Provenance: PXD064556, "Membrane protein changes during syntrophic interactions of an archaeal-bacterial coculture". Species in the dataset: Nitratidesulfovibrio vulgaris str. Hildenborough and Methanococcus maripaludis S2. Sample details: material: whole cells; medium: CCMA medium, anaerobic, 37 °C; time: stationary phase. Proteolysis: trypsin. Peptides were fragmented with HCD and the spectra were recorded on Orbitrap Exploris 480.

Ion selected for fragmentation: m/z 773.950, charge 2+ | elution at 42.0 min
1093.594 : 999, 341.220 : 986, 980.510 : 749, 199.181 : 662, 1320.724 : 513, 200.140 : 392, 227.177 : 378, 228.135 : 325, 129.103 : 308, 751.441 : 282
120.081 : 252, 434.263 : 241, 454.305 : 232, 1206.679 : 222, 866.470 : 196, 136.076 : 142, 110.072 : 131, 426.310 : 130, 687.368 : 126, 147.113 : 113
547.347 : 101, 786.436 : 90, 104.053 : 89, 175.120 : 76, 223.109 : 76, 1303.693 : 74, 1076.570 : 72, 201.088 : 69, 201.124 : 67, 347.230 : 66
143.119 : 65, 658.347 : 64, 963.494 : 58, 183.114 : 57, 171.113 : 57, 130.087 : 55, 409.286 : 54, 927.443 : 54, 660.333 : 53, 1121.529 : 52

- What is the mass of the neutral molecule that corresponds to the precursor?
  1545.885 Da = 2 × (m/z − 1.00728).

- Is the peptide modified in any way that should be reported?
  No, none.

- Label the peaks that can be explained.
  y1	147.11
y3	347.23
y4	434.26
y5	547.35
y7	751.44
y8	866.47
y9	980.51
y10	1093.59
y11	1206.68
y12	1320.72
b2	227.18
b3	341.22
b4	454.31
y1-18	129.10
y1-17	130.09
y10-17	1076.57
y12-17	1303.69
a2	199.18
a4	426.31
IS-18 internal	183.11
IN-28 internal	200.14
IS internal	201.12
IN internal	228.14
immonium F	120.08

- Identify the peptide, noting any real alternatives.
  IINILNDGFISSIK
Probability: 0.99
Alternatives: -

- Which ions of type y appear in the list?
  y1, y3, y4, y5, y7, y8, y9, y10, y11 and y12.